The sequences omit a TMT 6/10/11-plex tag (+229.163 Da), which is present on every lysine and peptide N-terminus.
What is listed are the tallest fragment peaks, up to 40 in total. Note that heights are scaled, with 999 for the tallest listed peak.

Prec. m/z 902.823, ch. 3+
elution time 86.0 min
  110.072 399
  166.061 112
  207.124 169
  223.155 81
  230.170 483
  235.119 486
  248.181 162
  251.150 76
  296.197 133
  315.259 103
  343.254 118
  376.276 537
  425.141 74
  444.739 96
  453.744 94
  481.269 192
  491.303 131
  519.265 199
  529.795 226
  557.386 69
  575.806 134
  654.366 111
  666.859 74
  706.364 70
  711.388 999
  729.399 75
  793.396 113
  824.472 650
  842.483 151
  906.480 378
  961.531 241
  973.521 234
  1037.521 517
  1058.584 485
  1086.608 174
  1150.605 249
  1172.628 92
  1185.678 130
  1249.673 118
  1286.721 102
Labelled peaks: 376.276 = y1 | 491.303 = y2 | 654.366 = y3 | 711.388 = y4 | 824.472 = y5 | 961.531 = y6 | 481.269 = y6^2+ | 1058.584 = y7 | 529.795 = y7^2+ | 1172.628 = y8 | 729.399 = y11^2+ | 343.254 = b1 | 706.364 = b4 | 793.396 = b5 | 906.480 = b6 | 1037.521 = b7 | 1150.605 = b8 | 1249.673 = b9 | 842.483 = b6-64 | 973.521 = b7-64 | 1086.608 = b8-64 | 1185.678 = b9-64 | 1286.721 = b10-64 | 315.259 = a1 | 207.124 = internal PH-28 | 223.155 = internal HI-28 | 235.119 = internal PH | 251.150 = internal HI | 110.072 = immonium H | 230.170 = cleaved tag
Shortlist: {"LM(+15.99)SESLMLVTALNPHIGYDK": "almost certain"}
PTMs: oxidation on M2; Chemical formula: C115[13C]8H202N26[15N]2O35S2; Theoretical neutral mass: 2705.4538 Da; Intensity explained: 87%; Bonds covered: 15 of 19; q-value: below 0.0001; Neutral mass: 2705.447 Da

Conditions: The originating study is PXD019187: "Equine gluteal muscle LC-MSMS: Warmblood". The sample was obtained from Equus caballus. Experimental condition: strain: Warmblood; material: gluteus medius muscle; mixed groups: myofibrillar myopathy and control horses in one TMT10 set; extract: RIPA buffer protein extract, tryptic peptides. Proteins were cut into peptides with trypsin. Instrument = Q Exactive HF.